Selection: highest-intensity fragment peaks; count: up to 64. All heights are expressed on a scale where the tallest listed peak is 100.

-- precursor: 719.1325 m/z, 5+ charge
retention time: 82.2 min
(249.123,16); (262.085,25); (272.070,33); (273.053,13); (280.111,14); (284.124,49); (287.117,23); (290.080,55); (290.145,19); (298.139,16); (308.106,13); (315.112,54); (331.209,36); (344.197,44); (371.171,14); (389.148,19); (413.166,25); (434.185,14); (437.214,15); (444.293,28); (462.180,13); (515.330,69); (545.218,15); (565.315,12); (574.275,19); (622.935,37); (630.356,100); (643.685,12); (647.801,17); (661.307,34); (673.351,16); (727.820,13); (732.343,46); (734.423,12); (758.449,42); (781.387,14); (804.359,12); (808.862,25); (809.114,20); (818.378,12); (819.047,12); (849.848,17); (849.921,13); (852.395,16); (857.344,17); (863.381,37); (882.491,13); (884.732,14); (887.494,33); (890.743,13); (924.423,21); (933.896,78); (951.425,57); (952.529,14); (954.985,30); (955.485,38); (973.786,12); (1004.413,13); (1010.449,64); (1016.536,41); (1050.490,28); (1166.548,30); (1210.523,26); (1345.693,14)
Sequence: ITFPGC[+57.0215]FTNTC[+57.0215]C[+57.0215]SHPLHTDSELEEKDAIGVR
Match probability: 0.90
Modified residues: carbamidomethylation on C6, carbamidomethylation on C11 and carbamidomethylation on C12
Elemental formula: C152H235N43O52S3
Calculated monoisotopic mass: 3590.6228 Da
Marked peaks:
315.112: int. PGC[+57.0215]
331.209: y3
344.197: b3-H2O
444.293: y4
462.180: int. FPGC[+57.0215]
515.330: y5
565.315: y10 2+
630.356: y6
673.351: y12 2+
758.449: y7
781.387: y14 2+
818.378: y21 3+
849.921: y15 2+
887.494: y8
924.423: b8
954.985: y17 2+
955.485: y17 2+ 13C
1016.536: y9
1345.693: y12
Likely interfering peptide: EC[+57.0215]PADEC[+57.0215]GAGVFMASHFDR (3+, m/z 719.29): b2 290.080, y2 290.145, y3 437.214, y4 574.275, y5 661.307, y6 732.343, y7 863.381, y8 1010.449

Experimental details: The origin of the sample is Dicentrarchus labrax. Sample details: material: liver; time: 85 days of feeding. The digesting enzyme was trypsin. The instrument was Q Exactive.